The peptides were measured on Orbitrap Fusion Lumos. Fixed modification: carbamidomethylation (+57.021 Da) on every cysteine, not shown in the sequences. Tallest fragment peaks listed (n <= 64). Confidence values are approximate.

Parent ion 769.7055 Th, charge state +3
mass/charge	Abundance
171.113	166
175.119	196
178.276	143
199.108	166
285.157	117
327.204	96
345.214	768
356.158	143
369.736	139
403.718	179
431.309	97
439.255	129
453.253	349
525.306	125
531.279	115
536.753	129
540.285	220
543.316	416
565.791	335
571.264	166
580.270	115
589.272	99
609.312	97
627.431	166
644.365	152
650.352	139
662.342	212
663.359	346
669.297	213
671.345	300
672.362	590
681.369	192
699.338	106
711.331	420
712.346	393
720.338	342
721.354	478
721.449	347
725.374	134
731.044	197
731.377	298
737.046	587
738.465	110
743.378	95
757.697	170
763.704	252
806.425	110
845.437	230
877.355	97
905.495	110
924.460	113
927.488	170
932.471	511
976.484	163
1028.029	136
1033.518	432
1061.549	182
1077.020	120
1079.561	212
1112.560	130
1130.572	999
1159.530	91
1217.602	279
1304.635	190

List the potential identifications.
GPSNPRKS[Phospho]VSSPTSSNTPTPTK (high, 95%)

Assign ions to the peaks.
345.214	y3
543.316	y5
644.365	y6
845.437	y8
932.471	y9
1033.518	y10
1130.572	y11
565.791	y11 2+
1217.602	y12
1304.635	y13
976.484	y18 2+
1077.020	y20 2+
356.158	b4
609.312	b6
589.272	b11 2+
327.204	y3-H2O
525.306	y5-H2O
1112.560	y11-H2O
927.488	y18-H3PO4 2+
1028.029	y20-H3PO4 2+
806.425	b8-H3PO4
403.718	b8-H3PO4 2+
905.495	b9-H3PO4
453.253	b9-H3PO4 2+
536.753	b10-H2O 2+
1079.561	b11-H3PO4
1159.530	b11-H2O
540.285	b11-H3PO4 2+
580.270	b11-H2O 2+
737.046	prec-H3PO4 3+
763.704	prec-H2O 3+
171.113	internal PT-CO
199.108	internal PT

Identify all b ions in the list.
b4, b6 and b11.

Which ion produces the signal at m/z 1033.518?
You are looking at y10 at m/z 1033.518, which corresponds to the last 10 residues (TSSNTPTPTK), charge 1+.